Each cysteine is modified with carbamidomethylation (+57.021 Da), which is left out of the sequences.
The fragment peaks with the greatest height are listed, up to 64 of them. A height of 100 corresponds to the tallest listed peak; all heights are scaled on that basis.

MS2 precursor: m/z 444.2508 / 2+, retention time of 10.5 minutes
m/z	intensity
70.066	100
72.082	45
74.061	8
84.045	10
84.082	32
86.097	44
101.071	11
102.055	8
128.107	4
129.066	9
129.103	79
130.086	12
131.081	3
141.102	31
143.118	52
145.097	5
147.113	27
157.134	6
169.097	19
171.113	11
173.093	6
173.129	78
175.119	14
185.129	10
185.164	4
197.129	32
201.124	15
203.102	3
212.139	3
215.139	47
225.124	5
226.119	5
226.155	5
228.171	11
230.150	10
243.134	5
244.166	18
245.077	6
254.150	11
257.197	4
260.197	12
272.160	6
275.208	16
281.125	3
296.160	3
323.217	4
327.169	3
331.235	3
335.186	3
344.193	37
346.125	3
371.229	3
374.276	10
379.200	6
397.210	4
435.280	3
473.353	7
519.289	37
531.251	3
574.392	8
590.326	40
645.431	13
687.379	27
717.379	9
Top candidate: TVPAGTSVR
Assignment confidence: confident
Lower-ranked matches: none
PTMs: none
Calculated monoisotopic mass: 886.4872 Da
Error: -0.2 ppm
Explained intensity: 38%
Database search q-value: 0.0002
Observed mass: 886.487 Da
Fragment annotation: [(70.07, "imm. P"), (173.13, "a2"), (72.08, "imm. V"), (590.33, "y6"), (519.29, "y5"), (344.19, "y7++"), (687.38, "y7"), (201.12, "b2"), (175.12, "y1"), (74.06, "a1"), (226.12, "internal PAG"), (335.19, "y7-H2O++"), (327.17, "internal PAGT")]

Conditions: Sample: Felis catus. Experimental condition: material: brain tissue; health: healthy. The digest was prepared with trypsin. Which instrument and fragmentation? Q Exactive HF and HCD.